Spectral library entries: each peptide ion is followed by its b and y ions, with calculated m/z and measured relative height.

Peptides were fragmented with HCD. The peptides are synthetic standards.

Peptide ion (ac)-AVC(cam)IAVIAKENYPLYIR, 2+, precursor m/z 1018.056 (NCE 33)
175.12;12 y1+
213.12;14 b2+
288.20;4 y2+
373.15;62 b3+
451.27;4 y3+
486.24;71 b4+
557.28;100 b5+
598.33;6 y9++
633.85;3 y10++
656.34;28 b6+
661.40;24 y5+
690.39;3 y11++
739.92;4 y12++
769.43;7 b7+
775.44;7 y13++
824.47;9 y6+
831.98;6 y14++
912.00;3 y15++
938.51;23 y7+
961.53;3 y16++
1067.55;29 y8+
1195.65;35 y9+
1266.68;61 y10+
1379.77;54 y11+
1478.84;20 y12+
1549.87;33 y13+

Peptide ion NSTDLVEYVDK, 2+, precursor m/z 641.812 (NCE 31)
147.11;31 y1+
202.08;63 b2+
262.14;44 y2+
303.13;4 b3+
361.21;31 y3+
418.16;17 b4+
524.27;54 y4+
531.24;10 b5+
653.31;85 y5+
752.38;93 y6+
865.47;57 y7+
980.49;100 y8+
1081.54;74 y9+
1168.57;19 y10+

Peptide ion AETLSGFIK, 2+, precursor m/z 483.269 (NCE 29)
147.11;11 y1+
201.09;54 b2+
260.20;9 y2+
302.13;8 b3+
383.23;3 y7++
464.29;13 y4+
551.32;50 y5+
664.40;26 y6+
765.45;100 y7+
894.49;3 y8+

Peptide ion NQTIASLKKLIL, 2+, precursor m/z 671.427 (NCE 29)
132.10;4 y1+
243.11;100 b2+
245.19;22 y2+
344.16;36 b3+
358.27;2 y3+
443.31;2 y8++
457.24;7 b4+
486.36;15 y4+
492.80;4 b9++
499.85;3 y9++
528.28;6 b5+
549.34;31 b10++
550.38;16 y10++
605.88;63 b11++
614.46;8 y5+
615.31;2 b6+
727.54;6 y6+
728.39;2 b7+
814.58;17 y7+
885.61;40 y8+
984.58;10 b9+
998.70;21 y9+
1097.67;15 b10+
1099.74;29 y10+
1210.75;1 b11+